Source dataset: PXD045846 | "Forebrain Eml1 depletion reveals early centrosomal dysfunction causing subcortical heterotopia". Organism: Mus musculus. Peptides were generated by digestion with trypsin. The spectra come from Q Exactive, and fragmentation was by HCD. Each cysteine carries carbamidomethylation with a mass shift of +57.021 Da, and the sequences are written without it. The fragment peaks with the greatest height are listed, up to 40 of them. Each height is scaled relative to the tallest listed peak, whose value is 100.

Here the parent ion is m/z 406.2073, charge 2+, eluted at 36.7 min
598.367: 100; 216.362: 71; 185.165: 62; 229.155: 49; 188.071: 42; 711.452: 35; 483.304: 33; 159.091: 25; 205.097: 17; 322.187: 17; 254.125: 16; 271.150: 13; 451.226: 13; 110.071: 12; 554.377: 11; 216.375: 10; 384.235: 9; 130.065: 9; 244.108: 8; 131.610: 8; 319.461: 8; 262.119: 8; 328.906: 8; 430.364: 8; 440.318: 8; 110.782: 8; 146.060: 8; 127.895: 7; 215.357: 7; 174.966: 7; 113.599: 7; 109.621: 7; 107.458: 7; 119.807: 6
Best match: LAHEVGW
Probability: 0.85
Modified residues: none
Formula: C38H54N10O10
Theoretical neutral mass: 810.4024 Da
Bonds covered: 4 of 6
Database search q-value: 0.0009
Peptide ends: one end was not made by the enzyme
Order not shown by the fragments: L1-H3
Fragment assignments:
110.071	imm. H
159.091	imm. W
205.097	y1
244.108	y2-H2O
262.119	y2
322.187	b3
451.226	b4